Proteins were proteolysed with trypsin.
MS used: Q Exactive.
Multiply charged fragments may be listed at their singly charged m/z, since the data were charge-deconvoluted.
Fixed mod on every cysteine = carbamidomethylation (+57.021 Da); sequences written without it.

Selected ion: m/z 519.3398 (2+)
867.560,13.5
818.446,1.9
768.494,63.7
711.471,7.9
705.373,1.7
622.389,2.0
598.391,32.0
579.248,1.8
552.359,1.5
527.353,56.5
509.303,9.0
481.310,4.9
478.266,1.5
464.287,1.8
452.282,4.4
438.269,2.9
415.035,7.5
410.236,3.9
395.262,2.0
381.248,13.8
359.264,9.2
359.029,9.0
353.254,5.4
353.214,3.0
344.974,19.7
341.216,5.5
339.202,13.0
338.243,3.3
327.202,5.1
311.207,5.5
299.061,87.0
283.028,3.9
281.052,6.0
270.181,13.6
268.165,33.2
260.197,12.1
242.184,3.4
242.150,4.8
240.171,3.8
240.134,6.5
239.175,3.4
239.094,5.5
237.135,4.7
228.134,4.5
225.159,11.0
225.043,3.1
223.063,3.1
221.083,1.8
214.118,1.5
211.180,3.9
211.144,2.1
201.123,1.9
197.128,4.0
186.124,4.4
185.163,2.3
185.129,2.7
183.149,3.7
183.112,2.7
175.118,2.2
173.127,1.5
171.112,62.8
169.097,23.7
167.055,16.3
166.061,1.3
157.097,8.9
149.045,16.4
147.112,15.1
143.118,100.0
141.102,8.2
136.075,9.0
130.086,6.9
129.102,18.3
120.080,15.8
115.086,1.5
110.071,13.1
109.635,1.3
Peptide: GIVGLAPAVLK
Assignment confidence: 60%
Other candidates: GIVGLAPAVIK (35%)
I/L variants: identical fragment masses.
Identified fragments, assuming the first: y(1)-H2O = 129.10 | y(1)-NH3 = 130.09 | int(AP-CO) = 141.10 | a(2) = 143.12 | y(1) = 147.11 | int(VG) = 157.10 | int(AP) = 169.10 | b(2) = 171.11 | int(LA) = 185.13 | int(APA) = 240.13 | int(GLA) = 242.15 | a(3) = 242.18 | y(2) = 260.20 | int(PAV) = 268.17 | b(3) = 270.18 | b(4) = 327.20 | int(GLAP) = 339.20 | int(VGLA) = 341.22 | int(LAPA) = 353.21 | y(3) = 359.26 | int(PAVL) = 381.25 | y(5) = 527.35 | y(6) = 598.39 | y(7) = 711.47 | y(8) = 768.49 | y(9) = 867.56